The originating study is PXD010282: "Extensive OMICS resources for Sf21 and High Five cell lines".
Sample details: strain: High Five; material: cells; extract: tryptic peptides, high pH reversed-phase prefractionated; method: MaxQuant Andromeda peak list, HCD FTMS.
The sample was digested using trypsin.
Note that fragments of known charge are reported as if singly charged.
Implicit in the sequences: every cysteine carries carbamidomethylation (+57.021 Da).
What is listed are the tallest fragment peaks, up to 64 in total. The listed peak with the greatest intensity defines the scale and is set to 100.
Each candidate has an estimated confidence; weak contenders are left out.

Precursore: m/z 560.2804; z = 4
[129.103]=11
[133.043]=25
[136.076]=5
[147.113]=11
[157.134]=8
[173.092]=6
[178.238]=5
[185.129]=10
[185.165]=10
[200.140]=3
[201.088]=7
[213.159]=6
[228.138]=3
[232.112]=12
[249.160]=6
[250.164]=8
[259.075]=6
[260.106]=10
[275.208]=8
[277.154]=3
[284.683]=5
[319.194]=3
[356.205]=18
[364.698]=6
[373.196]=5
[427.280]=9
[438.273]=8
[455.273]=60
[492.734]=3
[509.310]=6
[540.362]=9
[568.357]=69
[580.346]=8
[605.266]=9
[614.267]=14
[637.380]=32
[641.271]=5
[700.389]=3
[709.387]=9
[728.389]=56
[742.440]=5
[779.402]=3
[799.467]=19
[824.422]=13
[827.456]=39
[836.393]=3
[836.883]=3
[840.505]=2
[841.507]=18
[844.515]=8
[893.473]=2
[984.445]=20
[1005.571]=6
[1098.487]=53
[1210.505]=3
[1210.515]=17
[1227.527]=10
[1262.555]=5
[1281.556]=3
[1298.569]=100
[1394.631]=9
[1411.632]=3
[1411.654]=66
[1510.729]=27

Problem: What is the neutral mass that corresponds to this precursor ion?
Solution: Multiplying (m/z − 1.00728) by 4 gives a neutral mass of 2237.092 Da.

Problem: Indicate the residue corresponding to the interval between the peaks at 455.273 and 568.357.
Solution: The gap is 113.084, which matches leucine or isoleucine (L/I), residue mass 113.084.

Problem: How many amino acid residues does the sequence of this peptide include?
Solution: Residue count: 19.

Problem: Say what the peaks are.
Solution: y1 +K 147.113; y2 +K 275.208; y3 +Y 438.273; y4 +A 509.310; y5 +A 580.346; y6 +E 709.387; y7 +D 824.422; y8 +C 984.445; y8^2 492.734; y9 +N 1098.487; y10 +E 1227.527; y10^2 614.267; y11 +A 1298.569; y12 +L 1411.654; y13 +V 1510.729; b3 +RQA 356.205; b4 +V 455.273; b4^2 228.138; b5 +L 568.357; b5^2 284.683; b6 +C 728.389; b6^2 364.698; b7 +V 827.456; y1-H2O 129.103; y10-NH3 1210.505; y10-H2O^2 605.266; y11-NH3 1281.556; y11-NH3^2 641.271; y12-NH3 1394.631; a4 427.280; a5 540.362; a6 700.389; a7 799.467; internal-LA-CO 157.134; internal-AE-CO 173.092; internal-LA 185.129; internal-VL-CO 185.165; internal-AE 201.088; internal-VL 213.159; internal-CV-CO 232.112; internal-CV 260.106; immonium C(cam) 133.043; immonium Y 136.076

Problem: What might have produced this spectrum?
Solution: RQAVLCVLAENCDEAAYKK
Conf.: 0.99